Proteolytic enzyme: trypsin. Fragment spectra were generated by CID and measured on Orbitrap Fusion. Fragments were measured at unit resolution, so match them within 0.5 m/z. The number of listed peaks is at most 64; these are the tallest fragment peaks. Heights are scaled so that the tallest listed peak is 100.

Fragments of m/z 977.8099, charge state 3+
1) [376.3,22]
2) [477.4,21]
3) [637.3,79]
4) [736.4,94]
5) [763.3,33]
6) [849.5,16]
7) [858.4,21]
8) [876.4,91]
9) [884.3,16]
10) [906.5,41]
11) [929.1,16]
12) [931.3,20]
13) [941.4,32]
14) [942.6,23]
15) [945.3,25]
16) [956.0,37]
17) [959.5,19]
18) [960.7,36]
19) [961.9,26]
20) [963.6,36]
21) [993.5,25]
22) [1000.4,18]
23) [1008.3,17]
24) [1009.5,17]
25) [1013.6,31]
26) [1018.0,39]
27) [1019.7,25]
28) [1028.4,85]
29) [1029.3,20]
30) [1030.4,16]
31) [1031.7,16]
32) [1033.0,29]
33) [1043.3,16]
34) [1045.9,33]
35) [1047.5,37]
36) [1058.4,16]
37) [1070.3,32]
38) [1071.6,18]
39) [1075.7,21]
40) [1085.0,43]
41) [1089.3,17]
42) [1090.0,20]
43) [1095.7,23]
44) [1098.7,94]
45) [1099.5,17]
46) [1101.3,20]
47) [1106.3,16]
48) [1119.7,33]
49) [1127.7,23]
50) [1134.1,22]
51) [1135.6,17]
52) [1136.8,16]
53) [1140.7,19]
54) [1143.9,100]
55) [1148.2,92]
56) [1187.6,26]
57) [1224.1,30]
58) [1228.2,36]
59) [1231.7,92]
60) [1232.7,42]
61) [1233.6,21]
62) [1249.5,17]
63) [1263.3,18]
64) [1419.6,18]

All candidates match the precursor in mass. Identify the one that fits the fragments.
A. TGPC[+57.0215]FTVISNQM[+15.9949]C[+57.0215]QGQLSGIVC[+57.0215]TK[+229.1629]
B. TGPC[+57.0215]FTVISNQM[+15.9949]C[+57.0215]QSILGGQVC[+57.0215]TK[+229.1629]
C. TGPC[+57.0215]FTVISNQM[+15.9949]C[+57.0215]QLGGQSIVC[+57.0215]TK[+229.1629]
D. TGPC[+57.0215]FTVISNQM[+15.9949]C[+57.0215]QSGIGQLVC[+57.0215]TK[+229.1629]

A = TGPC[+57.0215]FTVISNQM[+15.9949]C[+57.0215]QGQLSGIVC[+57.0215]TK[+229.1629]. Totals of matched b and y ions: 15 for A, 11 for B, 12 for C and 12 for D.

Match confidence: 99%
Assigned peaks:
y(1) 376.3
y(2) 477.4
y(3) 637.3
y(4) 736.4
y(5) 849.5
y(6) 906.5
y(7) 993.5
y(11) 1419.6
y(16)++ 1028.4
y(17)++ 1085.0
b(7) 763.3
b(8) 876.4
b(9) 963.6
b(18)++ 1013.6
b(20)++ 1098.7
b(21)++ 1148.2
b(22)++ 1228.2
b(8)-H2O 858.4
b(19)-H2O++ 1033.0